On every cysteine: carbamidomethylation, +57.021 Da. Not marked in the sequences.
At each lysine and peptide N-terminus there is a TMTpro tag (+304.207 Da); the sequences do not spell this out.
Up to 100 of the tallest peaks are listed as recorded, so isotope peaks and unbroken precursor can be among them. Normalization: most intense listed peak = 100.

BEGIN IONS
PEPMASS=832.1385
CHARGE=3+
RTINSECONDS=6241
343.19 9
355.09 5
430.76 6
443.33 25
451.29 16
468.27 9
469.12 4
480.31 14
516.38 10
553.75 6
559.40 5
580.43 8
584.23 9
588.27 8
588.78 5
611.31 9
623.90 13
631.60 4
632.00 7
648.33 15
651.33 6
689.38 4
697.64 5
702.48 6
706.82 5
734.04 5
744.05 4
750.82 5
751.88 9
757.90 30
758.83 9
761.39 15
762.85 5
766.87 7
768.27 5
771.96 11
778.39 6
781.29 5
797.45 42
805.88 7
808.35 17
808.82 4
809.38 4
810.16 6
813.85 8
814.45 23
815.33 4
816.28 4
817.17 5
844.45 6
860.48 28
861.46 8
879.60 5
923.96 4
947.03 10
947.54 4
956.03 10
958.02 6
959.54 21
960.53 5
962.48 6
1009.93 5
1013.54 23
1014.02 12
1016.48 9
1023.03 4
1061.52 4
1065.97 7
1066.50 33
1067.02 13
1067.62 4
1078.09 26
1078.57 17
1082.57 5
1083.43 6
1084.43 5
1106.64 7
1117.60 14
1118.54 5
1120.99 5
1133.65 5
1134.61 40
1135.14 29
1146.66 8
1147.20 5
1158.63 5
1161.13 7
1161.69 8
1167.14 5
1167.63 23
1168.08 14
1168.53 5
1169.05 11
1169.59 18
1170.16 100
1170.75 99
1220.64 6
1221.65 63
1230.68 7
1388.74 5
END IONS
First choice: LDDLVVFSALTKDELAH
Certainty: almost certain
Calculated monoisotopic mass: 2493.3976 Da | Share of listed intensity explained: 34% | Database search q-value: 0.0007 | Source protein: Chaperone protein ClpB (clpB, A0A291QCB4) | Measured neutral mass: 2493.394 Da | Order not fixed by the main ion series: L1-D3
Identified fragments: 1170.16 = b16++, 1134.61 = b15++, 860.48 = b5, 1078.09 = b14++, 1013.54 = b13++, 959.54 = b6, 451.29 = y4-H2O, 761.39 = b4, 648.33 = b3, 480.31 = b6++, 1117.60 = y7, 623.90 = b9-H2O++, 947.03 = b12-H2O++, 956.03 = b12++, 584.23 = y5, 1016.48 = y6, 861.46 = b5 isotope, 588.27 = b8-H2O++, 1230.68 = y8, 1106.64 = b7, 651.33 = y9++, 960.53 = b6 isotope, 1118.54 = y7 isotope, 1388.74 = y10, 689.38 = b10++

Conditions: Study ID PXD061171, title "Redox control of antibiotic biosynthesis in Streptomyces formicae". Taxon: Streptomyces formicae. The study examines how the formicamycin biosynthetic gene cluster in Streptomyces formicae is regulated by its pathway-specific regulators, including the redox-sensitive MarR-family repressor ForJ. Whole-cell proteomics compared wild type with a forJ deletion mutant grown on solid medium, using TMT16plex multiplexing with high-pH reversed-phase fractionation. The digesting enzyme was trypsin. The peptide ions were fragmented by CID; the mass spectrometer was Orbitrap Eclipse. Fragment tolerance: 0.5 m/z.